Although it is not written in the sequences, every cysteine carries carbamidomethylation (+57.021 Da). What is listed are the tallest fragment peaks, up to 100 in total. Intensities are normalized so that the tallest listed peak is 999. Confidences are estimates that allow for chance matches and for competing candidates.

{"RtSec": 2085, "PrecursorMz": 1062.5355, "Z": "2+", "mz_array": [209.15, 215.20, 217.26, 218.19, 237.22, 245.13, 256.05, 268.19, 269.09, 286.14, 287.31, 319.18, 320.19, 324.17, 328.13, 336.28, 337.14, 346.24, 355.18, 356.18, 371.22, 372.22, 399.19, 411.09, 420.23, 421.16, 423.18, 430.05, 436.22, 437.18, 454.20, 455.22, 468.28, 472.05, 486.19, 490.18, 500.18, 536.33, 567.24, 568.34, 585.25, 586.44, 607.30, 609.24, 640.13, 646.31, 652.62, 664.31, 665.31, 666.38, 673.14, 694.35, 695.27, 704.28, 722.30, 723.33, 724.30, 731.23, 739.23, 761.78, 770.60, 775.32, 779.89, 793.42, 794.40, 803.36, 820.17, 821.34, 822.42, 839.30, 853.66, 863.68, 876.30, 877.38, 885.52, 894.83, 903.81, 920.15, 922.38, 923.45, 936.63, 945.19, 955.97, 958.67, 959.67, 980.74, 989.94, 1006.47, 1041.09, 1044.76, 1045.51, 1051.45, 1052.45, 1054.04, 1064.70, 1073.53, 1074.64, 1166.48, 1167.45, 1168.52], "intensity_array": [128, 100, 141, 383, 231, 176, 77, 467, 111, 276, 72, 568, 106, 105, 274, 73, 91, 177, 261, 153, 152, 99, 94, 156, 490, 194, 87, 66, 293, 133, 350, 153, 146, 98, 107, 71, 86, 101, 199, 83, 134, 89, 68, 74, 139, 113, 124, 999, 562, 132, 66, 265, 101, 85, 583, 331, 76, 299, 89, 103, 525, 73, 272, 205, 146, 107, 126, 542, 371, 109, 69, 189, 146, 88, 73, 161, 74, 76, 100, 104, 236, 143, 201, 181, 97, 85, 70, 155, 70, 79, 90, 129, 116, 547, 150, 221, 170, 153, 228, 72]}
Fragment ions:
m/z 218.19: y2 +AK
m/z 319.18: y3 +T
m/z 420.23: y4 +T
m/z 567.24: y5 +F
m/z 664.31: y6 +P
m/z 793.42: y7 +E
m/z 922.38: y8 +E
m/z 1051.45: y9 +E
m/z 1166.48: y10 +D
m/z 770.60: y13^2 +HVH
m/z 920.15: y16^2 +LSV
m/z 215.20: b2 +IT
m/z 286.14: b3 +A
m/z 399.19: b4 +L
m/z 486.19: b5 +S
m/z 585.25: b6 +V
m/z 722.30: b7 +H
m/z 821.34: b8 +V
m/z 1073.53: b10 +HD
m/z 646.31: y6-18
m/z 775.32: y7-18
m/z 268.19: b3-18
m/z 468.28: b5-18
m/z 704.28: b7-18
m/z 803.36: b8-18
m/z 371.22: a4
m/z 694.35: a7
m/z 421.16: y4 13C
m/z 568.34: y5 13C
m/z 665.31: y6 13C
m/z 723.33: b7 13C
m/z 822.42: b8 13C
m/z 1074.64: b10 13C
Best hit: ITALSVHVHDEEEPFTTAK, 99%
Modified residues: none
Theoretical neutral mass: 2123.0535 Da
Precursor mass error: +1.4 ppm
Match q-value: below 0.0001
Neutral mass: 2123.056 Da

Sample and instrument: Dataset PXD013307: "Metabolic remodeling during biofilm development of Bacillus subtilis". The specimen is from Bacillus subtilis subsp. subtilis NCIB 3610 = ATCC 6051 = DSM 10. Sample conditions: strain: NCIB 3610; material: pellicle biofilm cells; time: 28 h. Digestion was done with trypsin. Method used for fragmentation: HCD. Low-resolution MS/MS; allow 0.5 m/z on fragment masses.